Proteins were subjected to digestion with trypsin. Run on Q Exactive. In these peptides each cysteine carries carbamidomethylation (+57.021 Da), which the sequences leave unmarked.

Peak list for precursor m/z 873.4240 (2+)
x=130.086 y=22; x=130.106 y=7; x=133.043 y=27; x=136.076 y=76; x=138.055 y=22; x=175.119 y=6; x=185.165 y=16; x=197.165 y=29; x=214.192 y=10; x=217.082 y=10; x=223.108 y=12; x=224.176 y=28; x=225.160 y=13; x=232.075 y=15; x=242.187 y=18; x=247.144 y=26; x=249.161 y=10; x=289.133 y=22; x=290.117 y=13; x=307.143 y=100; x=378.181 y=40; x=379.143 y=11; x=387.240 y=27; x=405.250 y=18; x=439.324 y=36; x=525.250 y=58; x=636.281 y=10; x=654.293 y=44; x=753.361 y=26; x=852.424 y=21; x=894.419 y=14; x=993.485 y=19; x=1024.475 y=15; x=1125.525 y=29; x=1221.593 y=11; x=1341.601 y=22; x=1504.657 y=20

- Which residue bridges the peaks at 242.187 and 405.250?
  The gap equals 163.063 and corresponds to tyrosine (Y), which has a residue mass of 163.063.

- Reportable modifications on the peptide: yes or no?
  No, none.

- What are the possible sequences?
  KLYSETGDVVEFACK, confident

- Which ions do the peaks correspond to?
  y2 (307.143); Y immonium (136.076); y4 (525.250); y5 (654.293); y3 (378.181); y10 (1125.525); b2-H2O (224.176); C(cam) immonium (133.043); b3-H2O (387.240); y6 (753.361); y12 (1341.601); y1-NH3 (130.086); y2-H2O (289.133); y7 (852.424); y13 (1504.657); b9 (993.485); b3 (405.250); b2 (242.187); y9 (1024.475); AC internal (232.075); b8 (894.419); y2-NH3 (290.117); b2-NH3 (225.160); FAC internal (379.143); b11 (1221.593); y5-H2O (636.281); SE internal (217.082); a2 (214.192)

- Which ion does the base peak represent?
  That's y2 at m/z 307.143, in other words the last 2 residues (CK), charge 1+.

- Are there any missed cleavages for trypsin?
  missed=1; after K1.

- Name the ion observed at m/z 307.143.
  Assignment for m/z 307.143: y2, i.e. the last 2 residues (CK), charge 1+.